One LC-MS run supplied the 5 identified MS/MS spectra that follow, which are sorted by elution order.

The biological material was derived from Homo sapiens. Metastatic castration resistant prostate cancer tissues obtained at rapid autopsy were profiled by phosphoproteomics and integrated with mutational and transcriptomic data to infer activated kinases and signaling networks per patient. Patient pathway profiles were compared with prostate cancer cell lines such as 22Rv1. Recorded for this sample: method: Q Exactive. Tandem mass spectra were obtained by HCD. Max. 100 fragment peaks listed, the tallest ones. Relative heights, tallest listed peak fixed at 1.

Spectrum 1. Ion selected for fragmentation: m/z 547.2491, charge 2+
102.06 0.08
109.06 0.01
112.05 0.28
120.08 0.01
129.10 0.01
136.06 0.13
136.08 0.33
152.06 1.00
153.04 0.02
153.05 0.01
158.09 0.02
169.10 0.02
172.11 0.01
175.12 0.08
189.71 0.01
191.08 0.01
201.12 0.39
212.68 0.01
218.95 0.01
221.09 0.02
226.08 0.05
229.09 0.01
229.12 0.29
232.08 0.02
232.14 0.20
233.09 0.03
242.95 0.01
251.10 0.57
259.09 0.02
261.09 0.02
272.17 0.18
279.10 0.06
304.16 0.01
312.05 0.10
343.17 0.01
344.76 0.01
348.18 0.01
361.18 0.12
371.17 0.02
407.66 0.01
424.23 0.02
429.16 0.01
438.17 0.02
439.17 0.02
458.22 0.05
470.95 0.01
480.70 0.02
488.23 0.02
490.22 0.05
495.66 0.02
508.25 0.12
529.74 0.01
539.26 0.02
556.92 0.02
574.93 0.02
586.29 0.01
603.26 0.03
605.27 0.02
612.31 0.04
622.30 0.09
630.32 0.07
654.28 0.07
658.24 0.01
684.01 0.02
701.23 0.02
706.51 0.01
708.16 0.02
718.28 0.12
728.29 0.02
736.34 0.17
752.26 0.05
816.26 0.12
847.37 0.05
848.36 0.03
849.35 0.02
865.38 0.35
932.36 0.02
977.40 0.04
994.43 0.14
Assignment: VEENNFEGR
ID confidence: almost certain, 99%
Chemical formula: C45H68N14O18 | Intensity explained: 36%
Peak assignments: y1+ at 175.12, y2+ at 232.14, y3+ at 361.18, y4+ at 508.25, y5+ at 622.30, y6+ at 736.34, y7+ at 865.38, y8+ at 994.43, b2+ at 229.12, y1-NH3+ at 158.09, y3-H2O+ at 343.17, y5-NH3+ at 605.27, y7-H2O+ at 847.37, y7-NH3+ at 848.36, y8-NH3+ at 977.40, a2+ at 201.12, Imm-E at 102.06, Imm-F at 120.08

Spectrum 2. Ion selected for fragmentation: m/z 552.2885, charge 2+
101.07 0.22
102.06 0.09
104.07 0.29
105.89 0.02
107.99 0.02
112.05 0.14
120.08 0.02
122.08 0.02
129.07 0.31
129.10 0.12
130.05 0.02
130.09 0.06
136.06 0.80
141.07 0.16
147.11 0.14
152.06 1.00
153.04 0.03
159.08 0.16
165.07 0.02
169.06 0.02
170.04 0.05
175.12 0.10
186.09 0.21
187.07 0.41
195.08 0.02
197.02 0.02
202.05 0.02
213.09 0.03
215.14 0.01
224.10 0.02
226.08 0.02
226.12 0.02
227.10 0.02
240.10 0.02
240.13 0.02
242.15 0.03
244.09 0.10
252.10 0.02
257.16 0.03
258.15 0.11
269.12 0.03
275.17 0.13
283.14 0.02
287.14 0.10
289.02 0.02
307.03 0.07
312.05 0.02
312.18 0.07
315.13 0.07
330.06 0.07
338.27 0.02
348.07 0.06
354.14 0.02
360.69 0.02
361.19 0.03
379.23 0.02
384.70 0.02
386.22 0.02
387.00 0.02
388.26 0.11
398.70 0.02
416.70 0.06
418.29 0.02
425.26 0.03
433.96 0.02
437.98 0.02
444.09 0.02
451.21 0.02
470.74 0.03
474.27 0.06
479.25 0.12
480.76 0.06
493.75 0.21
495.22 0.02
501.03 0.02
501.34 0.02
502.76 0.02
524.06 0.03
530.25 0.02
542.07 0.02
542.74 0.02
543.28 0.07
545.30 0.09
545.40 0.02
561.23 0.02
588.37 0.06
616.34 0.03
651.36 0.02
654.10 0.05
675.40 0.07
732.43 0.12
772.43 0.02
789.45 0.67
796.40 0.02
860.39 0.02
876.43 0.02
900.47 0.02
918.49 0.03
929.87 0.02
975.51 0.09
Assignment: GAGEGGSSLLQK
ID confidence: almost certain, 99%
Chemical formula: C45H78N14O18 | Intensity explained: 39%
Peak assignments: y1+ at 147.11, y2+ at 275.17, y3+ at 388.26, y4+ at 501.34, y5+ at 588.37, y6+ at 675.40, y7+ at 732.43, y8+ at 789.45, y9+ at 918.49, y10+ at 975.51, b2+ at 129.07, b3+ at 186.09, b4+ at 315.13, y1-H2O+ at 129.10, y1-NH3+ at 130.09, y2-H2O+ at 257.16, y2-NH3+ at 258.15, y8-NH3+ at 772.43, y8-H2O++ at 386.22, y10-H2O++ at 479.25, b5-H2O+ at 354.14, a2+ at 101.07, a4+ at 287.14, precursor-H2O++ at 543.28, int. GEG-H2O at 226.08, int. GEG at 244.09, Imm-E at 102.06

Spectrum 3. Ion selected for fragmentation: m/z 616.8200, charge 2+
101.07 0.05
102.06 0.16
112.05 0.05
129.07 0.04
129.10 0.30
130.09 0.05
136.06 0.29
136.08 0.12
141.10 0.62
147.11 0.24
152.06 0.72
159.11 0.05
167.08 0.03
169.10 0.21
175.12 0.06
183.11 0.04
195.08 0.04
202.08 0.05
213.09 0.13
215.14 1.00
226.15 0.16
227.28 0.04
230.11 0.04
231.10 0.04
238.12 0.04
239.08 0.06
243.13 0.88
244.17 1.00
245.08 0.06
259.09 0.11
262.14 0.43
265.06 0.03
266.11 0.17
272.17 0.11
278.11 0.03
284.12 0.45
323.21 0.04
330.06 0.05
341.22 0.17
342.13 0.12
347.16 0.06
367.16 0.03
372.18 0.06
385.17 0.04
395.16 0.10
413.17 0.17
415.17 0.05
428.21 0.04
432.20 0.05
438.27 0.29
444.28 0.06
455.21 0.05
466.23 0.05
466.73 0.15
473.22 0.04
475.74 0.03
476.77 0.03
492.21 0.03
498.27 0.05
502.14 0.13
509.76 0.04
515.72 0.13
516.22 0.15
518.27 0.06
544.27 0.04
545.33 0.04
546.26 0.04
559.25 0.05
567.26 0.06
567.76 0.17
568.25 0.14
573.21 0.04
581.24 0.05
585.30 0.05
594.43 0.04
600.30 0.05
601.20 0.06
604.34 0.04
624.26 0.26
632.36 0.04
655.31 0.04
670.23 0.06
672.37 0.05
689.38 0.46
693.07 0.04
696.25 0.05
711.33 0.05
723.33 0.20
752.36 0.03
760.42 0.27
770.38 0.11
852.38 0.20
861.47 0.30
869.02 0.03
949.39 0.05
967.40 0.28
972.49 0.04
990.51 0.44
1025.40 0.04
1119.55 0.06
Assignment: LEETAGSTSIPK
ID confidence: almost certain, 99%
Chemical formula: C52H89N13O21 | Intensity explained: 40%
Peak assignments: y1+ at 147.11, y2+ at 244.17, y4+ at 444.28, y5+ at 545.33, y6+ at 632.36, y7+ at 689.38, y8+ at 760.42, y9+ at 861.47, y10+ at 990.51, y11+ at 1119.55, b2+ at 243.13, b3+ at 372.18, b4+ at 473.22, b5+ at 544.27, y1-H2O+ at 129.10, y1-NH3+ at 130.09, y2-H2O+ at 226.15, y10-H2O+ at 972.49, b4-H2O+ at 455.21, a2+ at 215.14, int. TAG at 230.11, Imm-E at 102.06

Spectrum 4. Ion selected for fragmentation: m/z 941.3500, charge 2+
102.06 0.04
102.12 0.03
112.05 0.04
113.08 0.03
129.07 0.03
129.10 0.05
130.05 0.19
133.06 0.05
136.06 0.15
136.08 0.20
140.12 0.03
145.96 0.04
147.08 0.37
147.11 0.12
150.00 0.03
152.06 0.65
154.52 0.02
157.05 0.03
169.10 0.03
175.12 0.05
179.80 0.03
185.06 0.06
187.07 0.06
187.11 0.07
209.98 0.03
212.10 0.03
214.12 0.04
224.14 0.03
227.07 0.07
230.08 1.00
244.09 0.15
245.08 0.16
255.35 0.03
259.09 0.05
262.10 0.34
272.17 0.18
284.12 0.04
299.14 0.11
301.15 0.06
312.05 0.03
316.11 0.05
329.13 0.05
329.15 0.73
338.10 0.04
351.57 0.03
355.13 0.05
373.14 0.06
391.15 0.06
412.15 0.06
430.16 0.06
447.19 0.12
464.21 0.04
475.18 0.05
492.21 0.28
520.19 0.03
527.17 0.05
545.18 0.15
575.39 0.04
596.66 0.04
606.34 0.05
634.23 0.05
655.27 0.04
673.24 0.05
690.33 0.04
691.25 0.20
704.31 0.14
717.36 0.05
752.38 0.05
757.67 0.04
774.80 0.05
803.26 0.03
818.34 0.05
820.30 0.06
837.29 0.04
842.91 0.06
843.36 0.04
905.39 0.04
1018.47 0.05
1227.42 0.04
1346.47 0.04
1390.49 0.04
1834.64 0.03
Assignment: DNVYYYDEEGGGEEDQ
ID confidence: almost certain, 99%
Chemical formula: C79H104N18O36 | Intensity explained: 57%
Peak assignments: y1+ at 147.08, y2+ at 262.10, y3+ at 391.15, y4+ at 520.19, y6+ at 634.23, y7+ at 691.25, y8+ at 820.30, y12+ at 1390.49, b2+ at 230.08, b3+ at 329.15, b4+ at 492.21, b5+ at 655.27, b6+ at 818.34, y1-H2O+ at 129.07, y1-NH3+ at 130.05, y2-H2O+ at 244.09, y2-NH3+ at 245.08, y3-H2O+ at 373.14, y7-H2O+ at 673.24, y8-NH3+ at 803.26, b4-NH3+ at 475.18, a3+ at 301.15, a4+ at 464.21, int. EG at 187.07, int. NV at 214.12, int. EE at 259.09, int. EEG at 316.11, Imm-E at 102.06, Imm-Y at 136.08

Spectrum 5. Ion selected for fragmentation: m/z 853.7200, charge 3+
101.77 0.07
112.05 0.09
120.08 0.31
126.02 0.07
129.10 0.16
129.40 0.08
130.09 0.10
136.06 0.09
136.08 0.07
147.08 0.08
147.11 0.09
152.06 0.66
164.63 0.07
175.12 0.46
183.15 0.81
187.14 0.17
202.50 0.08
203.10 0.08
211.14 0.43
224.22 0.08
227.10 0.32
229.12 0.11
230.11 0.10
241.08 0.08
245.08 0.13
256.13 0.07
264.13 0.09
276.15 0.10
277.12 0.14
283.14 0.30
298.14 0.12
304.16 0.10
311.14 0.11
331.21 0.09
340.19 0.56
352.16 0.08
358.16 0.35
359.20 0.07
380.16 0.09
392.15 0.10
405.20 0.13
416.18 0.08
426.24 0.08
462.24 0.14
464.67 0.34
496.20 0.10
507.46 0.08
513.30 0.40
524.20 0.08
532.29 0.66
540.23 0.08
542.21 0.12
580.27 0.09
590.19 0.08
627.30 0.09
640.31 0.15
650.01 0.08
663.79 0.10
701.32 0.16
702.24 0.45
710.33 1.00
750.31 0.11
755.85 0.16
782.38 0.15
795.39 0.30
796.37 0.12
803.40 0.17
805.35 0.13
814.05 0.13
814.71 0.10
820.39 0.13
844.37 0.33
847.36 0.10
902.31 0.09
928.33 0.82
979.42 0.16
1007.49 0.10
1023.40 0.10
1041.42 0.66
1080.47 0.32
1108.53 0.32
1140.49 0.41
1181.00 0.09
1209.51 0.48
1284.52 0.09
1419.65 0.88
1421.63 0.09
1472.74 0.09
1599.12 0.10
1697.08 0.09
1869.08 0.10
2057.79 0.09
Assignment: PAEEDC(+57.02)PELVPIETTQSEEEEK
ID confidence: almost certain, 98%
Chemical formula: C106H167N25O46S | Intensity explained: 38%
Peak assignments: y1+ at 147.11, y2+ at 276.15, y3+ at 405.20, y3++ at 203.10, y6+ at 750.31, y8+ at 979.42, y9+ at 1080.47, y10+ at 1209.51, y12+ at 1419.65, y12++ at 710.33, b3+ at 298.14, b5+ at 542.21, b6+ at 702.24, b8+ at 928.33, b9+ at 1041.42, b10+ at 1140.49, y1-H2O+ at 129.10, y1-NH3+ at 130.09, y12-H2O++ at 701.32, b5-H2O+ at 524.20, b9-H2O+ at 1023.40, int. PEL at 340.19